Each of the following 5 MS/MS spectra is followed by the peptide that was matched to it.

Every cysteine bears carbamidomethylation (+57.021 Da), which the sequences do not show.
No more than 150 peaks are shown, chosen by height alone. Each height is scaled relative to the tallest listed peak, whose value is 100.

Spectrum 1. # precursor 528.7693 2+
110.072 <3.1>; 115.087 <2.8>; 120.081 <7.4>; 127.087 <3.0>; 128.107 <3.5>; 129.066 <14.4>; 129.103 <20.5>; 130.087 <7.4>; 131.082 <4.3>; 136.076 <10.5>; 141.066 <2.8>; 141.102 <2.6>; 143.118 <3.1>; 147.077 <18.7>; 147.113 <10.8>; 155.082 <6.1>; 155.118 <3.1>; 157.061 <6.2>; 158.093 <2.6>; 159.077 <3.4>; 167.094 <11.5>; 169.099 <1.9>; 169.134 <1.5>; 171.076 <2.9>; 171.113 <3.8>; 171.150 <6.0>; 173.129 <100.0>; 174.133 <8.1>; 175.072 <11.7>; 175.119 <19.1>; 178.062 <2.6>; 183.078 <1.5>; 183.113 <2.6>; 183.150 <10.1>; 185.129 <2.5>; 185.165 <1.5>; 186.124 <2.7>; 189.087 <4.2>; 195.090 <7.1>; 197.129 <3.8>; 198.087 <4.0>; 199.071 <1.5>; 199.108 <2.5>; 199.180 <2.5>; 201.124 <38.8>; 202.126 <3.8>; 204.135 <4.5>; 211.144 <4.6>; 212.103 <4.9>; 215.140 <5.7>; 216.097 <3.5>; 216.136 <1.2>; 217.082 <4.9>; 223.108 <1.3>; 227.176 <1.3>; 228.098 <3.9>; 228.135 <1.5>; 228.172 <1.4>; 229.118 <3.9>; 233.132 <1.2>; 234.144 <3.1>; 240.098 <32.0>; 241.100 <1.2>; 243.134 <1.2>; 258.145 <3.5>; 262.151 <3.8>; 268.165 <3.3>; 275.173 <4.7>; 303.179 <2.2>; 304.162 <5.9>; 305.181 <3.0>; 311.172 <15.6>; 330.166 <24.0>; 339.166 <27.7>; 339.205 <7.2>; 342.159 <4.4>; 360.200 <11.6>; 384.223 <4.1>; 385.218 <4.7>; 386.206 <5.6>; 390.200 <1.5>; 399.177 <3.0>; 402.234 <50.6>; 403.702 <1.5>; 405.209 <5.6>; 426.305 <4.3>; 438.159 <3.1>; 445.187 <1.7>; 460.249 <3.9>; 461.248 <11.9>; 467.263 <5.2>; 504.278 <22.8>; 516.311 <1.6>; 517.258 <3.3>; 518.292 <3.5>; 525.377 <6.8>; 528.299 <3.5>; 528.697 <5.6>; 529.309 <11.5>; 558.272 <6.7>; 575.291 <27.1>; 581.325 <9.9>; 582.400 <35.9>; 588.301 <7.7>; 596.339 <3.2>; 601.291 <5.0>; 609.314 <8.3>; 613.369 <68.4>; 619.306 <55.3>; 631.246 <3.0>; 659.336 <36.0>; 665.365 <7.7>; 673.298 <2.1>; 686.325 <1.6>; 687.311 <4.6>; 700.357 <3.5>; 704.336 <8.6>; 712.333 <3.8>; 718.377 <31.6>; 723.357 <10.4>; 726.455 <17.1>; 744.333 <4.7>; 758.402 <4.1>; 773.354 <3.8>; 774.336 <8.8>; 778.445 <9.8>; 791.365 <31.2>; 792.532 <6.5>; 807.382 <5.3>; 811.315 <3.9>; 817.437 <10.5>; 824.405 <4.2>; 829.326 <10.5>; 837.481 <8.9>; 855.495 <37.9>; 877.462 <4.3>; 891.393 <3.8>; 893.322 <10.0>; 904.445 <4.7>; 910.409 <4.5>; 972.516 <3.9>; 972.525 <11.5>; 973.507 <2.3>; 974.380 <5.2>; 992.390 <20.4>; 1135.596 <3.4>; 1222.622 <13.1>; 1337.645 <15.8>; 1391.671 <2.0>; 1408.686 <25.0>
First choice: (pyro)-QQVVDTVER, probability 99%
Ions assigned:
y1 175.119
y2 304.162
y4 504.278
y5 619.306
y6 718.377
y7 817.437
b2 240.098
b3 339.166
y1-17 158.093
y3-18 385.218
y3-17 386.206
y5-18 601.291
a2 212.103
a3 311.172
b2 13C 241.100

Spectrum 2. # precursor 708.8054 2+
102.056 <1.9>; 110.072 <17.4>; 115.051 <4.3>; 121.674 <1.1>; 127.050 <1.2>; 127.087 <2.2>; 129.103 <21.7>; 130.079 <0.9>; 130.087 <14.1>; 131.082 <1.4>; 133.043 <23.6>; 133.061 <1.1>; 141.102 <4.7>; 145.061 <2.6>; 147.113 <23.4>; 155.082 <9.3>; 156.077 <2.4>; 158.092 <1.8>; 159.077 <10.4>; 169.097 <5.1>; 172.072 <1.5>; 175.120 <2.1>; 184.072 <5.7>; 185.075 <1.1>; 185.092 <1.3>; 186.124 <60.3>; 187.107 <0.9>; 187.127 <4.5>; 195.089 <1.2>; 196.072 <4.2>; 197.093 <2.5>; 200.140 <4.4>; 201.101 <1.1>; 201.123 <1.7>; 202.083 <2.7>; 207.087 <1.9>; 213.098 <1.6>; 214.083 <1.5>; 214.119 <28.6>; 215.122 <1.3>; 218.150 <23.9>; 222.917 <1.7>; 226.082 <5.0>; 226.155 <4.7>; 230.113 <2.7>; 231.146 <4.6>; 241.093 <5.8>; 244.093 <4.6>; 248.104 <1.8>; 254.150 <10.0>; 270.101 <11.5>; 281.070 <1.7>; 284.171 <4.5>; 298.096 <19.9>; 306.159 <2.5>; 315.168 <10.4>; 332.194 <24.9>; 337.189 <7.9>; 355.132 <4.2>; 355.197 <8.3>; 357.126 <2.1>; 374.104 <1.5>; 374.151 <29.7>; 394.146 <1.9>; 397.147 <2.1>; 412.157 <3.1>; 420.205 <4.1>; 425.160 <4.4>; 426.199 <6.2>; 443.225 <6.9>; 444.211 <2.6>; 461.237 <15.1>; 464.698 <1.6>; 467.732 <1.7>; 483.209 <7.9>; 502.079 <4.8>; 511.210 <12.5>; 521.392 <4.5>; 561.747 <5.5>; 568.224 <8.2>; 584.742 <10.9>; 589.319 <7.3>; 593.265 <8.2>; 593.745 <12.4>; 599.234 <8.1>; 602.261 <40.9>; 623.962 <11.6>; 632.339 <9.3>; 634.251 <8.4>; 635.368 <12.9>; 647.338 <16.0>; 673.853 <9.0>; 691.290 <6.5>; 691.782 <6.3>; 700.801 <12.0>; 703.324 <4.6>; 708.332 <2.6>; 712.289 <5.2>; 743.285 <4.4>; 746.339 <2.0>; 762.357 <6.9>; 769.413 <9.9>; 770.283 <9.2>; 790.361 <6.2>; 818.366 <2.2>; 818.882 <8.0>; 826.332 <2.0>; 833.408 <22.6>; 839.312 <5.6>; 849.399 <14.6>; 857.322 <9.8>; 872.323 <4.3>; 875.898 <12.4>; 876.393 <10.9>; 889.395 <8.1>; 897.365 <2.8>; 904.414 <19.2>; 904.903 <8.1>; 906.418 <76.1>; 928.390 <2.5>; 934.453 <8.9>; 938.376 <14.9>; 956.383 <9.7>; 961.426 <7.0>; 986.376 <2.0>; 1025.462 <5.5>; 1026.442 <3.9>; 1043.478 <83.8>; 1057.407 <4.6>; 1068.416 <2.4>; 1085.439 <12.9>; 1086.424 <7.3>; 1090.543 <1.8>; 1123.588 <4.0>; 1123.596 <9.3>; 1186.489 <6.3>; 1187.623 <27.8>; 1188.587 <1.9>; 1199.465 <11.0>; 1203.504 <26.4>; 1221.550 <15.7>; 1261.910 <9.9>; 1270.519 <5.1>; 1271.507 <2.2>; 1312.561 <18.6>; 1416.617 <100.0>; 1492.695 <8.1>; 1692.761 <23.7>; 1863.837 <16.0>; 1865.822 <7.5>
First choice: NVCHGSDSVENAK, probability 90%
Ions assigned:
y1 147.113
y2 218.150
y3 332.194
y4 461.237
y6 647.338
y8 849.399
y9 906.418
y10 1043.478
y11 1203.504
y11^2+ 602.261
b2 214.119
b3 374.151
b4 511.210
b7 770.283
b8 857.322
b9 956.383
b10 1085.439
b12 1270.519
y1-18 129.103
y1-17 130.087
y2-18 200.140
y2-17 201.123
y3-17 315.168
y4-18 443.225
y4-17 444.211
y9-17 889.395
y10-18 1025.462
y10-17 1026.442
y11-17 1186.489
y11-17^2+ 593.745
b2-17 197.093
b3-17 357.126
b8-18 839.312
b9-18 938.376
b10-17 1068.416
a2 186.124
precursor 1416.617
internal-GS-18 127.050
internal-GS 145.061
internal-SV-18 169.097
internal-SV 187.107
internal-HG 195.089
internal-EN-18 226.082
internal-EN 244.093
internal-CH-28 270.101
internal-CH 298.096
internal-HGSD 397.147
immonium E 102.056
immonium H 110.072
immonium C(cam) 133.043
a2 13C 187.127
b2 13C 215.122

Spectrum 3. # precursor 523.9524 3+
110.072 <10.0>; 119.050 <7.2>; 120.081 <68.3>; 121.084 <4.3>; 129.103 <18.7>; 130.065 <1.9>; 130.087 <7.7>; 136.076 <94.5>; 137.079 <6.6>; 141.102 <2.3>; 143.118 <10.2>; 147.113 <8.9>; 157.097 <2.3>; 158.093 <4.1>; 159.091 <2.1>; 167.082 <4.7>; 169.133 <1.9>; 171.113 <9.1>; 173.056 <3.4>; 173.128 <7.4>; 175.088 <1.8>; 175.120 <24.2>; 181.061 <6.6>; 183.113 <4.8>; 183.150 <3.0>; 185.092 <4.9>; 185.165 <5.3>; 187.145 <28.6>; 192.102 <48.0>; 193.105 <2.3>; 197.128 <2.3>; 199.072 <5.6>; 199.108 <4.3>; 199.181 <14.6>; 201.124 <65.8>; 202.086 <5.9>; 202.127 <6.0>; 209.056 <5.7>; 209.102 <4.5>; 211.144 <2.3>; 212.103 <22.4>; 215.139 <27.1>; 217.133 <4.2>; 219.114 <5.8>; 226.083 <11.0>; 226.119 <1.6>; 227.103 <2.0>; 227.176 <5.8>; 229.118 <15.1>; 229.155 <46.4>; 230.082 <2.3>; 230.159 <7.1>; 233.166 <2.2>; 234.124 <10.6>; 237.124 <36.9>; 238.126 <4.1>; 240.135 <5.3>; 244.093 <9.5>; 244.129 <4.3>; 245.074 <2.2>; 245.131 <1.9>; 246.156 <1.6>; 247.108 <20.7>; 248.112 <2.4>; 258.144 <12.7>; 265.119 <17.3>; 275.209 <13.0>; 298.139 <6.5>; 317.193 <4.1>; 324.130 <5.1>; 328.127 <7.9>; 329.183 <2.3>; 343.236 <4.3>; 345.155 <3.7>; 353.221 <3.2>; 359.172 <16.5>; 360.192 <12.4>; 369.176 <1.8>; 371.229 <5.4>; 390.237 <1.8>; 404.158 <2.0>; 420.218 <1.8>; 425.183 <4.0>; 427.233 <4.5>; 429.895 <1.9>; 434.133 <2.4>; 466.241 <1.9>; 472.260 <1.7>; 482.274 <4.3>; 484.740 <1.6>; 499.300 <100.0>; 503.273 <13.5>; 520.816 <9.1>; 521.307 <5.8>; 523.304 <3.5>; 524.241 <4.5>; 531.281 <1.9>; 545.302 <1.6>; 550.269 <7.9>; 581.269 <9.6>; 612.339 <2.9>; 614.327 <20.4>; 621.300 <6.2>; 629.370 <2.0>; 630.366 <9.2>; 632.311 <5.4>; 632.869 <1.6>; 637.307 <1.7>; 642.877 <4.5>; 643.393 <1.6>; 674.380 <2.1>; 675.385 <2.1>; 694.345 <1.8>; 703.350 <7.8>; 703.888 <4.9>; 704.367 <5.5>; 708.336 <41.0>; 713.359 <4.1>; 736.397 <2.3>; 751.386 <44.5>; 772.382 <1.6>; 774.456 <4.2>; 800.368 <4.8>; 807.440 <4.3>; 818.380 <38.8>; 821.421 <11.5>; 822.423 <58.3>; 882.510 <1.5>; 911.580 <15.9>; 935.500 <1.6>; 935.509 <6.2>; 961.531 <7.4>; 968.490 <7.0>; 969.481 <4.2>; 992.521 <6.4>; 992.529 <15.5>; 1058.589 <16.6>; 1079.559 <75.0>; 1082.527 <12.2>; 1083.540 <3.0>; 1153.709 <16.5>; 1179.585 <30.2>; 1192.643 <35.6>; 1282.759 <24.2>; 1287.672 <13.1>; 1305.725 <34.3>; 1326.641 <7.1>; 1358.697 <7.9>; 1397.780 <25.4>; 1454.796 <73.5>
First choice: YTLLSGIAHDPVQR, probability 99%
Ions assigned:
y1 175.120
y4 499.300
y5 614.327
y6 751.386
y7 822.423
y8 935.509
y9 992.529
y10 1079.559
y11 1192.643
y12 1305.725
y13^2+ 703.888
b2 265.119
y1-17 158.093
y4-17 482.274
y10-18^2+ 531.281
b2-18 247.108
b3-18 360.192
a2 237.124
internal-LSG-18 240.135
internal-LSG 258.144
internal-AHD 324.130
internal-SGIA 329.183
internal-LLSG 371.229
immonium H 110.072
immonium Y 136.076
immonium Y 13C 137.079
a2 13C 238.126
b2-18 13C 248.112

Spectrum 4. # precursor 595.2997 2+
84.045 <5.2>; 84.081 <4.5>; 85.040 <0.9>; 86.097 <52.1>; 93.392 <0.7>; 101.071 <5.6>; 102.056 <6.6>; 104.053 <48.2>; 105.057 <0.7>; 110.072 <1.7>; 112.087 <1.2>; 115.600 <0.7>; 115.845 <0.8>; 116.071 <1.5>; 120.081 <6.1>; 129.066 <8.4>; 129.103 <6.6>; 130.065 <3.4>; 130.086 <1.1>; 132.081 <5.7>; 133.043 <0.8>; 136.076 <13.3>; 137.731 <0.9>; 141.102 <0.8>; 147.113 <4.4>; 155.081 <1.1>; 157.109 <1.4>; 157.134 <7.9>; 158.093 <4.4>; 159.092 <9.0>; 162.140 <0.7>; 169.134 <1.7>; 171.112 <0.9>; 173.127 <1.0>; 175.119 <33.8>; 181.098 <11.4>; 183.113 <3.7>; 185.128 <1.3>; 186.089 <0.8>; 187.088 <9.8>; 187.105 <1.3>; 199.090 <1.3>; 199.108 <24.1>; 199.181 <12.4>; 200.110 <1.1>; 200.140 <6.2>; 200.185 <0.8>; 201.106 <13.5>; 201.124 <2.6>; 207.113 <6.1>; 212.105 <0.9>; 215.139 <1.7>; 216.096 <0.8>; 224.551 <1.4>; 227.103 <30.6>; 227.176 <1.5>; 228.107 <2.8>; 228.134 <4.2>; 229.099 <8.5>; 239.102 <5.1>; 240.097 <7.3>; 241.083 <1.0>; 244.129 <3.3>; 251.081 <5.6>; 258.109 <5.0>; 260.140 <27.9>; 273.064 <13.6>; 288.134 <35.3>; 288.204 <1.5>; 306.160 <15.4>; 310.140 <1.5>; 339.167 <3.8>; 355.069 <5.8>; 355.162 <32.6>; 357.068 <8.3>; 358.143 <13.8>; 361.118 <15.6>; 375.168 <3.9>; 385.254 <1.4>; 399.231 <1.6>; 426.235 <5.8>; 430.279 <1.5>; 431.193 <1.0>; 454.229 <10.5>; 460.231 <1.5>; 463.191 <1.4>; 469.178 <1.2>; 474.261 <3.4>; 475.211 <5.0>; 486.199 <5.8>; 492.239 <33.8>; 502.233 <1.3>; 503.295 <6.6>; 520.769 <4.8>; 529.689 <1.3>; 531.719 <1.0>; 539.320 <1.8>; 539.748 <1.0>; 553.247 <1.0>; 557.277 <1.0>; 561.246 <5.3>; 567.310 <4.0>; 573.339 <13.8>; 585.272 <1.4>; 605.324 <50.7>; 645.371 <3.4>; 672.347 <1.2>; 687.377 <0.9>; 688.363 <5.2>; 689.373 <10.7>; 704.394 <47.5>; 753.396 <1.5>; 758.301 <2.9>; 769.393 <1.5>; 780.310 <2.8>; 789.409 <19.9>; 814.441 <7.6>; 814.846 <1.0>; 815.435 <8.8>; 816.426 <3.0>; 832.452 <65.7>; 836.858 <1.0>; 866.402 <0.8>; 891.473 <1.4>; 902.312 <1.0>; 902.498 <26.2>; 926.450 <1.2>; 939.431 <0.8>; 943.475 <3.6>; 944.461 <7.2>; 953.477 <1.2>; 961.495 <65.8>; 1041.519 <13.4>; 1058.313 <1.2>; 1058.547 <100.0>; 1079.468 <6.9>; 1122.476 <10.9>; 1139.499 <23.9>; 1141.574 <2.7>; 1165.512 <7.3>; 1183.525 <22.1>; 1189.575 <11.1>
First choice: MPEQVLWMR, probability 99%
Ions assigned:
y1 175.119
y2 306.160
y3 492.239
y4 605.324
y5 704.394
y6 832.452
y7 961.495
y8 1058.547
b2 229.099
b3 358.143
b4 486.199
b5 585.272
y1-18 157.109
y1-17 158.093
y3-17 475.211
y7-18 943.475
y7-17 944.461
y8-17 1041.519
y8-18^2+ 520.769
b4-17 469.178
a2 201.106
a5 557.277
internal-PE-28 199.108
internal-QV-28 200.140
internal-PE 227.103
internal-QV 228.134
internal-EQ-18 240.097
internal-EQ 258.109
internal-PEQ 355.162
internal-PEQV 454.229
internal-PEQVLW 753.396
immonium E-18 84.045
immonium L/I 86.097
immonium Q 101.071
immonium E 102.056
immonium M 104.053
immonium R-17 112.087
immonium W 159.092
immonium M 13C 105.057
internal-PE-28 13C 200.110
internal-PE 13C 228.107

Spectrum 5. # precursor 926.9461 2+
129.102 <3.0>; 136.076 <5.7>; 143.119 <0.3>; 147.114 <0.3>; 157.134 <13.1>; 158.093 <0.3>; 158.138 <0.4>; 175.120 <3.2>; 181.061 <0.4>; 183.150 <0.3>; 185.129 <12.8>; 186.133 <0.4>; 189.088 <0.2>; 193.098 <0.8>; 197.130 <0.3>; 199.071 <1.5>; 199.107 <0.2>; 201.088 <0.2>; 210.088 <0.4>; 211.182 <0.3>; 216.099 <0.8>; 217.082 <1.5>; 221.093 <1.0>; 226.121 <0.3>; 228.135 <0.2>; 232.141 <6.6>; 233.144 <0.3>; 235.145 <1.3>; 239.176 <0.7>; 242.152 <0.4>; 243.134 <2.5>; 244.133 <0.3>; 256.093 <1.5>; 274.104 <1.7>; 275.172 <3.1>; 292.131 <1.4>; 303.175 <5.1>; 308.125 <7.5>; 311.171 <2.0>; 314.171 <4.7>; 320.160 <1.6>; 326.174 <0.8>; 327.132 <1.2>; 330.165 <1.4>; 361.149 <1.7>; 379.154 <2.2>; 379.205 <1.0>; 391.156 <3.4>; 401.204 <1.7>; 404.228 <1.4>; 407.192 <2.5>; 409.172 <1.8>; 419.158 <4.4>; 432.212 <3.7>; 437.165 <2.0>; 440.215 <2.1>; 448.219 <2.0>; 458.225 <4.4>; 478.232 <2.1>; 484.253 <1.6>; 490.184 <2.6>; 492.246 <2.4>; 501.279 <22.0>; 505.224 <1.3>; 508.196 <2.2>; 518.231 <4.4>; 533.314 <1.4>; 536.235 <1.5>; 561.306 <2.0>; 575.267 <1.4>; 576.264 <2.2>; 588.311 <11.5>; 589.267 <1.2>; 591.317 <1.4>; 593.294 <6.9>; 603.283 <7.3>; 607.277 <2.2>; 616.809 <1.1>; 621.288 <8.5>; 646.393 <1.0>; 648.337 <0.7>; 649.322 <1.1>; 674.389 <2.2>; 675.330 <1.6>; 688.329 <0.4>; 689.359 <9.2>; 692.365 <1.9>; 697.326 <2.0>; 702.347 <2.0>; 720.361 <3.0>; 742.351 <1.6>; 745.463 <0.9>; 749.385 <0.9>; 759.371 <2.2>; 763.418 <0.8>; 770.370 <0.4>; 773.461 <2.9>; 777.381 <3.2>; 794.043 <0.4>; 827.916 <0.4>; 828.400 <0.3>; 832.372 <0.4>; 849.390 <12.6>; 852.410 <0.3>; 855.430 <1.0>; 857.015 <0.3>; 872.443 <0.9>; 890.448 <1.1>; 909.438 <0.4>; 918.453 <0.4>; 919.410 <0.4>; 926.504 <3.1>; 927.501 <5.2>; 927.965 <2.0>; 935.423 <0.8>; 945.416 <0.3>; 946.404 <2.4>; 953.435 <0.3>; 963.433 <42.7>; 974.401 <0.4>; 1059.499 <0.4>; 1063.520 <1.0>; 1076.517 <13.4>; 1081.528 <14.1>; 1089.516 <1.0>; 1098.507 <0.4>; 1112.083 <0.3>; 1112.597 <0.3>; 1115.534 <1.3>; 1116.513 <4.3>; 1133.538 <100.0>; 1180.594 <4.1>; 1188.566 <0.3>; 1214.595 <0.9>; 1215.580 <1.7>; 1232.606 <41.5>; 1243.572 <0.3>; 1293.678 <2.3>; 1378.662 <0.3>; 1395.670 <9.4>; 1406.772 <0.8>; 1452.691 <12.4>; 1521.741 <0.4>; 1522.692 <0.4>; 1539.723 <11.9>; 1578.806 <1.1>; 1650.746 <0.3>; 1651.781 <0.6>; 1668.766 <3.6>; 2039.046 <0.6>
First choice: ALESGYVGINCTSPTAGR, probability 99%
Ions assigned:
y1 175.120
y2 232.141
y3 303.175
y4 404.228
y5 501.279
y6 588.311
y7 689.359
y8 849.390
y9 963.433
y10 1076.517
y11 1133.538
y12 1232.606
y12^2+ 616.809
y13 1395.670
y14 1452.691
y15 1539.723
y15^2+ 770.370
y16 1668.766
b2 185.129
b3 314.171
b4 401.204
b5 458.225
b6 621.288
b7 720.361
b8 777.381
y1-17 158.093
y5-17 484.253
y9-18 945.416
y9-17 946.404
y10-17 1059.499
y11-18 1115.534
y11-17 1116.513
y12-18 1214.595
y12-17 1215.580
y15-17 1522.692
y16-18 1650.746
b5-18 440.215
b6-18 603.283
b7-18 702.347
b8-18 759.371
a2 157.134
a6 593.294
a7 692.365
a8 749.385
internal-TS 189.088
internal-GY-28 193.098
internal-ES-18 199.071
internal-PT 199.107
internal-ES 217.082
internal-GY 221.093
internal-IN 228.135
internal-LE 243.134
internal-ESG-18 256.093
internal-ESG 274.104
internal-SGY 308.125
internal-GYV 320.160
internal-LES 330.165
internal-SGYV 407.192
internal-ESGY 437.165
immonium Y 136.076
a2 13C 158.138
b2 13C 186.133
y2 13C 233.144

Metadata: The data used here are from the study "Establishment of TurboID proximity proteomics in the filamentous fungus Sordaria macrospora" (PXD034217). Organism(s): Sordaria macrospora. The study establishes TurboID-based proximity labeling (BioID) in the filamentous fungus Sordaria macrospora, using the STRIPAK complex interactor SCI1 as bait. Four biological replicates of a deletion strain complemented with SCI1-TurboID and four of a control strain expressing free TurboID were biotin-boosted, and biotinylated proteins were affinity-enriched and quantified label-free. Enzymatic digestion was performed using trypsin. Instrument = Q Exactive HF. Where isotope peaks gave a fragment's charge, it was converted to its singly charged m/z.